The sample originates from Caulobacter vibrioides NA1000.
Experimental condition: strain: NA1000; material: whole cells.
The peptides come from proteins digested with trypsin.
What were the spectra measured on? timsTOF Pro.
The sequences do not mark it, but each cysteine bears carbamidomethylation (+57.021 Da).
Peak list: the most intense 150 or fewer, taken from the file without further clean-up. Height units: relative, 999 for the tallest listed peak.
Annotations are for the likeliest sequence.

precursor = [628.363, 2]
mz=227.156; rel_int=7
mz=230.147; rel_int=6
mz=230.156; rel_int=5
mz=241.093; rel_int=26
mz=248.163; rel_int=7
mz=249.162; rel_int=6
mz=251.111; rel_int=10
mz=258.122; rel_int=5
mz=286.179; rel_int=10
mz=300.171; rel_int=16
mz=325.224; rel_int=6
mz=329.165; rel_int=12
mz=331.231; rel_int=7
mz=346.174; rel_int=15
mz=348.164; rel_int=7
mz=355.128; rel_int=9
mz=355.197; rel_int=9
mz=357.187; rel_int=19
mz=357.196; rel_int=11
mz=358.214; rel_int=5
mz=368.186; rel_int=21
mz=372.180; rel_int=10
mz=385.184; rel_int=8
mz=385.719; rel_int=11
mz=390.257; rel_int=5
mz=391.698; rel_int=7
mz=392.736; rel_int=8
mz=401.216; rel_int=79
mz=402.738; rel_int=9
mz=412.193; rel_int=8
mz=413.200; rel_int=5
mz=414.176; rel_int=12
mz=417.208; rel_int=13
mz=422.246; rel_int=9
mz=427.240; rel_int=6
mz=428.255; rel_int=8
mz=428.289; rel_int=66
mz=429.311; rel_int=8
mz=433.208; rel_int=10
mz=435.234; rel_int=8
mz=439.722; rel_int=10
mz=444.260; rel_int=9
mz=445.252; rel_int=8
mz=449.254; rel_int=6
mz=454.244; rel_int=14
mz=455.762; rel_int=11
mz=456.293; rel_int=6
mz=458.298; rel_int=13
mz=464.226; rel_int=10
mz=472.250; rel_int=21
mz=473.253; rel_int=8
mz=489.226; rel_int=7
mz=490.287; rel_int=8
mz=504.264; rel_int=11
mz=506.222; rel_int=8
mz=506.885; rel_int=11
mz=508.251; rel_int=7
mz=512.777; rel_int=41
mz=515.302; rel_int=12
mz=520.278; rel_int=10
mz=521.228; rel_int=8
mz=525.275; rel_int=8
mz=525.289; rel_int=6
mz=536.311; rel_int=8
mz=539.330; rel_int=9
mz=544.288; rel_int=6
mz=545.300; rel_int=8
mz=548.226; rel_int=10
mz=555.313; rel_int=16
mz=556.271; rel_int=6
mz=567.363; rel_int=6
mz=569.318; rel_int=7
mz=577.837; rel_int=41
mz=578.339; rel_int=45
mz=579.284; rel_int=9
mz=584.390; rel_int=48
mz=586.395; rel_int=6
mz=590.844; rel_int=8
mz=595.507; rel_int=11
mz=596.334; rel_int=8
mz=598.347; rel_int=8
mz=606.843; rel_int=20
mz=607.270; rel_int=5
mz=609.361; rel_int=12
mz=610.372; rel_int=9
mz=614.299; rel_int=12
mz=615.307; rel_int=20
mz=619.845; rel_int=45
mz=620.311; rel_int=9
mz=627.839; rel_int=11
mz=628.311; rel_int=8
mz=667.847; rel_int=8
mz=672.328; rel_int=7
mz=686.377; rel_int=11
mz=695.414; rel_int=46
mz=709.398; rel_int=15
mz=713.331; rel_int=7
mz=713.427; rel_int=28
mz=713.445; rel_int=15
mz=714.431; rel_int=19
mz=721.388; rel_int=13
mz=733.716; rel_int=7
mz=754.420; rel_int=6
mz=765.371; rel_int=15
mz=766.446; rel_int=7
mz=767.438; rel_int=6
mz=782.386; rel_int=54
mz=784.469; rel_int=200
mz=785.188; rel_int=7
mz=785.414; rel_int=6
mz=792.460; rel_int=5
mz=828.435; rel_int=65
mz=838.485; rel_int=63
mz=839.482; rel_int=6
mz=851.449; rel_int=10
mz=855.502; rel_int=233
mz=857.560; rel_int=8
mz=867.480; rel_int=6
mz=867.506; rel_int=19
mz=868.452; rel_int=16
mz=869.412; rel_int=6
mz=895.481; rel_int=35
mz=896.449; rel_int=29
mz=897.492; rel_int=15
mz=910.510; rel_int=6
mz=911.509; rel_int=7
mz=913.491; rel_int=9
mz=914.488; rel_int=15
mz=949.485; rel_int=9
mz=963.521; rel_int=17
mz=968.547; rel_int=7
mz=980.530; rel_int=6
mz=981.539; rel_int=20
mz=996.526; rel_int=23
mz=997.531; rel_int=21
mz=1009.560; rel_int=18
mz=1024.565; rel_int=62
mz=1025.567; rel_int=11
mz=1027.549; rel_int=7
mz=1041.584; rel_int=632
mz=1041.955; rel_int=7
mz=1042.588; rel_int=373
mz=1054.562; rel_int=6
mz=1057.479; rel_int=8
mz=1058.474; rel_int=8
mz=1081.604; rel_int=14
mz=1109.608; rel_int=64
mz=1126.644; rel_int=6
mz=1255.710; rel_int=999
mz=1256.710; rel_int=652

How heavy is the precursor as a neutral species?
Take the m/z, subtract 1.00728, multiply what remains by 2, and you get 1254.711 Da.

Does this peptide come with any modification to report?
Negative.

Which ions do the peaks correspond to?
| m/z | ion |
|---|---|
| 258.122 | internal WA |
| 300.171 | internal LW |
| 331.231 | y3 |
| 357.187 | internal AER |
| 392.736 | y7 2+ |
| 401.216 | b3 |
| 428.255 | y8 2+ |
| 428.289 | y4 |
| 444.260 | a4 |
| 454.244 | b4-H2O |
| 472.250 | b4 |
| 473.253 | b4 M+1 |
| 512.777 | y9-NH3 2+ |
| 525.275 | b5-H2O |
| 555.313 | b10 2+ |
| 567.363 | y5-NH3 |
| 569.318 | y10-NH3 2+ |
| 577.837 | y10 2+ |
| 578.339 | y10 2+ M+1 |
| 584.390 | y5 |
| 619.845 | p-NH3 2+ |
| 672.328 | b6 |
| 695.414 | y6-H2O |
| 713.427 | y6 |
| 714.431 | y6 M+1 |
| 766.446 | y7-H2O |
| 767.438 | y7-NH3 |
| 784.469 | y7 |
| 828.435 | b7 |
| 838.485 | y8-NH3 |
| 839.482 | y8-NH3 M+1 |
| 855.502 | y8 |
| 996.526 | b9 |
| 997.531 | b9 M+1 |
| 1024.565 | y9-NH3 |
| 1025.567 | y9-NH3 M+1 |
| 1041.584 | y9 |
| 1042.588 | y9 M+1 |
| 1109.608 | b10 |
| 1255.710 | p |
| 1256.710 | p M+1 |

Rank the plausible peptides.
TLWAAERPAIK - 99%

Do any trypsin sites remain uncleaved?
No missed cleavages.

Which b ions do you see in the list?
b3, b4, b6, b7, b9 and b10.